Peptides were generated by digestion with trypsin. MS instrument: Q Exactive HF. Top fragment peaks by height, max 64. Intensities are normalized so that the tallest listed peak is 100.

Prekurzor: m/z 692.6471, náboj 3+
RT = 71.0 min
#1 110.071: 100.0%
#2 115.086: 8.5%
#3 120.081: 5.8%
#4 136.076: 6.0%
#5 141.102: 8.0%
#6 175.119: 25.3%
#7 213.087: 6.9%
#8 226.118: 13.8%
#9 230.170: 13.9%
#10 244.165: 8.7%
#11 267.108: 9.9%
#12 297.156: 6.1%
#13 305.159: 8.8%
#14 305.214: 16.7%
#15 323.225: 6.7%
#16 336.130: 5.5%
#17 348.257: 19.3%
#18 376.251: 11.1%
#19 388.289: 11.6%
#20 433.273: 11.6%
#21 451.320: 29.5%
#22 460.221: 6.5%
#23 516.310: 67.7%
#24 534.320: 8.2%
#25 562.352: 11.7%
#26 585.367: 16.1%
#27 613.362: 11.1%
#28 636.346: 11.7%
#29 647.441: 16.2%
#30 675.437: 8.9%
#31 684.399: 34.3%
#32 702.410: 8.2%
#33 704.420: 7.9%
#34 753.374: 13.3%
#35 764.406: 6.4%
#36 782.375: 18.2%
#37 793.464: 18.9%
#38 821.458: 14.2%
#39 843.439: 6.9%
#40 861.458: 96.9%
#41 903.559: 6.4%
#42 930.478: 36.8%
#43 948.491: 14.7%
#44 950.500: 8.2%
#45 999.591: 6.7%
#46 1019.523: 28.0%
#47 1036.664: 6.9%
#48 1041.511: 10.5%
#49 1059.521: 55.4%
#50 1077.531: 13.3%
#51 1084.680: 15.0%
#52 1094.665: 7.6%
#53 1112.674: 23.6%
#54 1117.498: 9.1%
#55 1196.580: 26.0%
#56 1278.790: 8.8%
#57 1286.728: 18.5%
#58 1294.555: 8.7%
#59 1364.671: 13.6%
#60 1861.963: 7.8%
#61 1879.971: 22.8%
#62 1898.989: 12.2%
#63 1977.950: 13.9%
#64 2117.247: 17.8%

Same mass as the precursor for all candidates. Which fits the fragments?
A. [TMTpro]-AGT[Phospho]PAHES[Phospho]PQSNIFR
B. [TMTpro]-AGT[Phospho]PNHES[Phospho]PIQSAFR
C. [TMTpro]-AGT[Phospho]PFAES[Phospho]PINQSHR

A, namely [TMTpro]-AGT[Phospho]PAHES[Phospho]PQSNIFR. The counts of b and y ions that match are 9 for A, 3 for B and 3 for C.

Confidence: near certain
Matched peaks: 175.119: y1, 636.346: y5, 764.406: y6, 861.458: y7, 1294.555: y10, 376.251: b1, 433.273: b2, 782.375: b5, 460.221: b6 2+, 305.159: y2-NH3, 843.439: y7-H2O, 930.478: y8-H3PO4, 1059.521: y9-H3PO4, 1196.580: y10-H3PO4, 1364.671: y12-H3PO4, 516.310: b3-H3PO4, 613.362: b4-H3PO4, 684.399: b5-H3PO4, 821.458: b6-H3PO4, 950.500: b7-H3PO4, 1117.498: b8-H3PO4, 348.257: a1, 226.118: int. PQ, 267.108: int. HE, 110.071: Imm-H, 120.081: Imm-F, 305.214: tag ion